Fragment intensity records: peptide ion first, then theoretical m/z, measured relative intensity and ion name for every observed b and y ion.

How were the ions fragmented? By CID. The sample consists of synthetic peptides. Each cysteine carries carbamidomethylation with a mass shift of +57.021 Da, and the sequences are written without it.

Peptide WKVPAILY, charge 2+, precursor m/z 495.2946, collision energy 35
182.081 : 400 (y_1) | 295.165 : 400 (y_2) | 315.182 : 90 (b_2) |
348.216 : 40 (b_6 2+) | 404.758 : 1000 (b_7 2+) | 408.249 : 10 (y_3) |
414.250 : 860 (b_3) | 479.286 : 20 (y_4) | 511.303 : 10 (b_4) |
576.339 : 120 (y_5) | 582.340 : 40 (b_5) | 675.408 : 140 (y_6) |
695.424 : 740 (b_6) | 803.503 : 20 (y_7) | 808.508 : 890 (b_7)

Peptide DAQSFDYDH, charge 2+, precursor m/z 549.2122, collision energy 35
187.071 : 70 (b_2) | 271.104 : 60 (y_2) | 315.130 : 150 (b_3) |
348.635 : 20 (y_5 2+) | 402.162 : 180 (b_4) | 434.167 : 140 (y_3) |
456.180 : 520 (y_7 2+) | 491.699 : 120 (y_8 2+) | 664.257 : 60 (b_6) |
696.262 : 350 (y_5) | 783.294 : 1000 (y_6) | 827.321 : 10 (b_7) |
911.353 : 100 (y_7)

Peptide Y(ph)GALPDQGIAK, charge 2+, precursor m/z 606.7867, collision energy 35
218.150 : 10 (y_2) | 301.058 : 80 (b_2) | 372.096 : 390 (b_3) |
388.255 : 10 (y_4) | 456.761 : 220 (y_9 2+) | 485.180 : 250 (b_4) |
516.314 : 30 (y_5) | 631.341 : 10 (y_6) | 697.259 : 20 (b_6) |
728.394 : 1000 (y_7) | 841.478 : 130 (y_8) | 912.515 : 10 (y_9) |
995.423 : 40 (b_9) | 1066.460 : 30 (b_10)

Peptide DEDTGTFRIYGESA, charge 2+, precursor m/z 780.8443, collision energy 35
245.077 : 20 (b_2) | 306.130 : 20 (y_3) | 360.104 : 50 (b_3) |
363.151 : 100 (y_4) | 461.151 : 80 (b_4) | 518.173 : 30 (b_5) |
526.214 : 290 (y_5) | 550.772 : 20 (y_10 2+) | 599.772 : 30 (b_10 2+) |
601.296 : 80 (y_11 2+) | 619.221 : 100 (b_6) | 628.283 : 40 (b_11 2+) |
639.298 : 120 (y_6) | 658.810 : 60 (y_12 2+) | 692.804 : 1000 (b_12 2+) |
723.331 : 40 (y_13 2+) | 736.320 : 830 (b_13 2+) | 766.289 : 100 (b_7) |
795.400 : 250 (y_7) | 922.390 : 200 (b_8) | 942.468 : 160 (y_8) |
1035.474 : 610 (b_9) | 1043.516 : 80 (y_9) | 1100.537 : 160 (y_10) |
1198.537 : 920 (b_10) | 1201.585 : 80 (y_11) | 1255.559 : 120 (b_11) |
1316.612 : 40 (y_12) | 1384.602 : 390 (b_12)